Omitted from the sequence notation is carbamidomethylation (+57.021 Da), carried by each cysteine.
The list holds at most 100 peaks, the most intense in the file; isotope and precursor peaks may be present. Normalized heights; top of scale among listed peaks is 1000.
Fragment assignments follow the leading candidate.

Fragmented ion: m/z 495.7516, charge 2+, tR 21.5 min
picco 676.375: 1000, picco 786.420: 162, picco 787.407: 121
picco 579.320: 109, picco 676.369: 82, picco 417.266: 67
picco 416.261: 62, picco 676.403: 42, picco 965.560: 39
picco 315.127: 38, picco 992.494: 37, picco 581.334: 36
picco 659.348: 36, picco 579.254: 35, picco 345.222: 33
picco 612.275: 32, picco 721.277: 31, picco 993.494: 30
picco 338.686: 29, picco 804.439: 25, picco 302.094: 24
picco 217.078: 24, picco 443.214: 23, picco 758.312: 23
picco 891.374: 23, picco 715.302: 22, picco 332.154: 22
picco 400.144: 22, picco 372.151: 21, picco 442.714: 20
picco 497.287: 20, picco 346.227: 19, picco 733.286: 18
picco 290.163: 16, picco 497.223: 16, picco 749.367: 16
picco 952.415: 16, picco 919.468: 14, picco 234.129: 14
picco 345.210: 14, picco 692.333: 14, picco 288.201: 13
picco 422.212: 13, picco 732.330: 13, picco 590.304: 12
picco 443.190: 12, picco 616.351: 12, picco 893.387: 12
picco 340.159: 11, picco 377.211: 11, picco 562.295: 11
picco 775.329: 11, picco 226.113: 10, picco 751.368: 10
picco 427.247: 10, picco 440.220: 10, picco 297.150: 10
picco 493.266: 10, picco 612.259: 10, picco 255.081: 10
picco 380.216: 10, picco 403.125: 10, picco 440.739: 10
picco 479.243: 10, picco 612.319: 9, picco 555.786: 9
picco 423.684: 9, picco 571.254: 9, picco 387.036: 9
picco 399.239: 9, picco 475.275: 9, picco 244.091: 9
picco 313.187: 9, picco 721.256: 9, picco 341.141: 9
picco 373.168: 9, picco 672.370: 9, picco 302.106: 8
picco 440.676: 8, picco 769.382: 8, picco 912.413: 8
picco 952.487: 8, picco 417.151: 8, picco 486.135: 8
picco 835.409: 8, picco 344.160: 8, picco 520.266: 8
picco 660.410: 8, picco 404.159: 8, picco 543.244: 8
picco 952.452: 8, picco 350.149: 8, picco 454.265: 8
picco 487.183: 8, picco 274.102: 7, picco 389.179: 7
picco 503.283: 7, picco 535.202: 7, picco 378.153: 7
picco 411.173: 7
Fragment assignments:
int. DQ: 244.091
y2+: 288.201
y5++: 290.163
b3+: 315.127
y6++: 338.686
int. DQP: 341.141
y3+: 345.222
int. QPY: 389.179
y4-NH3+: 399.239
y4+: 416.261
y5-NH3+: 562.295
y5+: 579.320
y6-NH3+: 659.348
y6+: 676.375
y7-NH3+: 787.407
y7+: 804.439
y8+: 919.468
Suggested sequence: ADQPYAGLR
Posterior probability: 0.99
PTMs: none | Molecular formula: C43H67N13O14 | Error: -4.4 ppm | Intensity explained: 51% | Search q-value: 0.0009 | Source protein: HesB protein family (CCNA_01934, A0A0H3C942) | Protein's organism: Caulobacter vibrioides | Observed mass: 989.489 Da | Residues the ladder does not order: L8-R9

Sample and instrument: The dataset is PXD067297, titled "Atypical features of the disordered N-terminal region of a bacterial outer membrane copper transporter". The sample originates from Caulobacter vibrioides NA1000. Recorded for this sample: strain: NA1000; medium: PYE. Peptides were generated by digestion with trypsin. MS instrument: timsTOF Pro.